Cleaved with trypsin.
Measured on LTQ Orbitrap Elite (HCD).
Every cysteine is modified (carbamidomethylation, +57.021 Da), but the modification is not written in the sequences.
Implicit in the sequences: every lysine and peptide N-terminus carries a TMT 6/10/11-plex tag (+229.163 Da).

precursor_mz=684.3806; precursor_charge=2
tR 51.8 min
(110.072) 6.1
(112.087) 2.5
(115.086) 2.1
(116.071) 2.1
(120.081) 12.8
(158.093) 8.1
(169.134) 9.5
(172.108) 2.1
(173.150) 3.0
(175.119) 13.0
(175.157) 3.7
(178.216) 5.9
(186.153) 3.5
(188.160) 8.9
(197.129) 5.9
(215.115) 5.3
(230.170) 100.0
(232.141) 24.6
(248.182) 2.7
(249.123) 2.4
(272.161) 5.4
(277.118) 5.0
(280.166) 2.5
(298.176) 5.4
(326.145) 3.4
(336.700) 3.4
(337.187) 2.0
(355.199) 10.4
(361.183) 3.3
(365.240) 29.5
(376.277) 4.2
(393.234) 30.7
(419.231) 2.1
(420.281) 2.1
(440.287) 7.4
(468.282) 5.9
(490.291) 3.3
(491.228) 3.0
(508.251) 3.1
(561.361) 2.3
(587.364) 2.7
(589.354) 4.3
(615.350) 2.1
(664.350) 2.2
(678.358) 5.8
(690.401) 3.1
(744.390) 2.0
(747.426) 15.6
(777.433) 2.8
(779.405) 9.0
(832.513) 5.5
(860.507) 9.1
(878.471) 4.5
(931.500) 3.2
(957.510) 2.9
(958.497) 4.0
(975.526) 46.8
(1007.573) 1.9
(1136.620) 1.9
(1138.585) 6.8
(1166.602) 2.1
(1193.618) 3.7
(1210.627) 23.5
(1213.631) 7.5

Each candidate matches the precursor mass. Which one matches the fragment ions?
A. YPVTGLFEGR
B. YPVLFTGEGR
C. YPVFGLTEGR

The answer is A. Number of matched b and y ions: 16 for A, 12 for B and 12 for C.

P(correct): 99%
Interpreted peaks:
ion	m/z
intact tag	230.170
y(9)	975.526
b(1)	393.234
a(1)	365.240
y(2)	232.141
b(5)	747.426
y(1)	175.119
imm F	120.081
int. PVTG	355.199
int. PV-CO	169.134
b(6)	860.507
y(7)	779.405
y(1)-NH3	158.093
int. PV	197.129
int. PVTGL	468.282
y(6)	678.358
a(6)	832.513
int. TGL	272.161
int. PVT	298.176
y(2)-NH3	215.115
int. FE	277.118
y(8)	878.471
b(3)	589.354
y(9)-NH3	958.497
b(2)	490.291
y(3)	361.183
y(4)	508.251
b(4)	690.401
y(4)-NH3	491.228
y(9)-H2O	957.510
int. PVT-H2O	280.166
imm R-NH3	112.087
int. FE-CO	249.123
a(3)	561.361
int. TGLF	419.231
int. PVTGLF	615.350
b(8)	1136.620
b(7)	1007.573